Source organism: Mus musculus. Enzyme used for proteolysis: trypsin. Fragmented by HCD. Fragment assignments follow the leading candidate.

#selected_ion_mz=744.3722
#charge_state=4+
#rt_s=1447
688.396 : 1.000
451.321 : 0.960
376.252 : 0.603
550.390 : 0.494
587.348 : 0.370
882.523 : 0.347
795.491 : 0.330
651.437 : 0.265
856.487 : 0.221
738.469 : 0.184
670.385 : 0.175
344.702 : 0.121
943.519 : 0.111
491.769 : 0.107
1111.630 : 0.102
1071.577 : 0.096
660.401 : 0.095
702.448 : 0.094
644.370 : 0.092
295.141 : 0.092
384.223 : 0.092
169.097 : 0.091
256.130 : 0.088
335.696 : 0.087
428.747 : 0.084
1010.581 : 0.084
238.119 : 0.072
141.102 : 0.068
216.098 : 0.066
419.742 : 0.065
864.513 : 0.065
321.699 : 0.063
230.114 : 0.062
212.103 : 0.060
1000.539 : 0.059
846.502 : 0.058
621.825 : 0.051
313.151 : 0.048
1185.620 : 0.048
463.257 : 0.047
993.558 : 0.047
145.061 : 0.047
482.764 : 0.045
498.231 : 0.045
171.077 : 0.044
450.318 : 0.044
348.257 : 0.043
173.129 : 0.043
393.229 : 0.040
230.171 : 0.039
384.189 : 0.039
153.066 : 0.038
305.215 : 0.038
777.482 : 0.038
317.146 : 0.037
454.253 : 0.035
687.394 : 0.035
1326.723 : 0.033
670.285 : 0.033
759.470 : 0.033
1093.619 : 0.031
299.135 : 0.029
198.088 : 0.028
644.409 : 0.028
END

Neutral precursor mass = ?
From (m/z − 1.00728) × 4 we get 2973.460 Da.

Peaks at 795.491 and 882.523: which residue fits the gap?
The gap comes to 87.032. The residue that fits is serine (S), residue mass 87.032.

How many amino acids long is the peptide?
25 residues in total.

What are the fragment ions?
{"451.32": "y1+", "550.39": "y2+", "651.44": "y3+", "738.47": "y4+", "795.49": "y5+", "882.52": "y6+", "1010.58": "y7+", "1111.63": "y8+", "1326.72": "y10+", "376.25": "b1+", "587.35": "b3+", "688.40": "b4+", "856.49": "b6+", "943.52": "b7+", "1000.54": "b8+", "1071.58": "b9+", "1185.62": "b10+", "777.48": "y5-H2O+", "864.51": "y6-H2O+", "993.56": "y7-NH3+", "1093.62": "y8-H2O+", "670.39": "b4-H2O+", "348.26": "a1+", "660.40": "a4+", "141.10": "int PA-CO", "145.06": "int SG", "169.10": "int PA", "198.09": "int NT-H2O", "212.10": "int PN", "216.10": "int NT", "230.11": "int QT", "238.12": "int PAS-H2O", "256.13": "int PAS", "295.14": "int PNT-H2O", "299.14": "int SQT-H2O", "313.15": "int PNT", "317.15": "int SQT", "384.19": "int NTPA", "498.23": "int PASGAN", "305.22": "intact tag"}

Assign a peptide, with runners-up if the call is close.
[+304.2071]-APNTPASGANGDGSM[+15.9949]SQTQSGSTVK[+304.2071]
Confidence in the match: 0.99
Could also be: none

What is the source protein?
Protease 1 (P15636, Achromobacter lyticus), residues 287 to 311.

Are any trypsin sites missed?
There are none.